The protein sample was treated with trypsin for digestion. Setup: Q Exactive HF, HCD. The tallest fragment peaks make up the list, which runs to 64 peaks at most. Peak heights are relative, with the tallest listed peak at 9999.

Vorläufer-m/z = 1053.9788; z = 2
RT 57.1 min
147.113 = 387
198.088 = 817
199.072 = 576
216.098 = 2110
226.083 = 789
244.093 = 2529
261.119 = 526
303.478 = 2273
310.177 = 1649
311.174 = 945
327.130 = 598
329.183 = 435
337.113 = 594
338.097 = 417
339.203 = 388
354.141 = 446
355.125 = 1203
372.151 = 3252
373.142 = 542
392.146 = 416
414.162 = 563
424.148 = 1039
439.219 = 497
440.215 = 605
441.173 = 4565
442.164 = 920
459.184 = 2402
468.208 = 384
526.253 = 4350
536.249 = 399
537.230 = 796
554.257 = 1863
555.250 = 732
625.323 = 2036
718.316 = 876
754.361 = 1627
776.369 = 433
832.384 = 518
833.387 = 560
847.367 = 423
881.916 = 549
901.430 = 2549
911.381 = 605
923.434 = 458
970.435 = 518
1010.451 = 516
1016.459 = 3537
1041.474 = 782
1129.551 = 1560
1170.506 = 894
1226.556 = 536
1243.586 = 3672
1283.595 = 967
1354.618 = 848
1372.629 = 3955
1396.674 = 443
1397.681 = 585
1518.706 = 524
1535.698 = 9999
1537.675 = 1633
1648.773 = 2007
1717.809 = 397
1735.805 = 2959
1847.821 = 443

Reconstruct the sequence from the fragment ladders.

Converting the precursor at m/z 1053.9788 (2+) to neutral mass gives 2105.943 Da.

Here is the y series, read from the C-terminus and starting from water plus a proton (19.018):
y1 147.113: +128.095 = K
y2 310.177: +163.064 = Y
y3 439.219: +129.042 = E
y4 526.253: +87.034 = S
y5 625.323: +99.070 = V
y6 754.361: +129.038 = E
y7 901.430: +147.069 = F
y8 1016.459: +115.029 = D
y9 1129.551: +113.092 = L/I
y10 1243.586: +114.035 = N
y11 1372.629: +129.043 = E
y12 1535.698: +163.069 = Y
y13 1648.773: +113.075 = L/I
y14 1735.805: +87.032 = S
What is left from the last y ion to MH+: 371.15 = an unread stretch

b-ion ladder, read starting at the N-terminus, from a single proton (1.007):
b2 244.093: +243.086 = possibly D + Q, or E + N, or G + W (order not shown)
b3 372.151: +128.058 = Q
b4 459.184: +87.033 = S

Putting the steps together: <243.086>QSLYENLDFEVSEYK. This is not a full sequence. L is written for L/I.

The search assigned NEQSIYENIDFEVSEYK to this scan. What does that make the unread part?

NE accounts for the 243.086 gap (calc. 243.086).
The peptide's calculated mass is 2105.943 Da.

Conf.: very strong
Annotated peaks: 147.113 [y1]; 310.177 [y2]; 439.219 [y3]; 526.253 [y4]; 625.323 [y5]; 754.361 [y6]; 901.430 [y7]; 1016.459 [y8]; 1129.551 [y9]; 1243.586 [y10]; 1372.629 [y11]; 1535.698 [y12]; 1648.773 [y13]; 1735.805 [y14]; 244.093 [b2]; 372.151 [b3]; 459.184 [b4]; 1226.556 [y10-NH3]; 1354.618 [y11-H2O]; 1717.809 [y14-H2O]; 923.434 [y15-H2O++]; 226.083 [b2-H2O]; 354.141 [b3-H2O]; 355.125 [b3-NH3]; 441.173 [b4-H2O]; 442.164 [b4-NH3]; 554.257 [b5-H2O]; 216.098 [a2]; 311.174 [int(QSI-H2O)]; 329.183 [int(QSI)]; 392.146 [int(DFE)]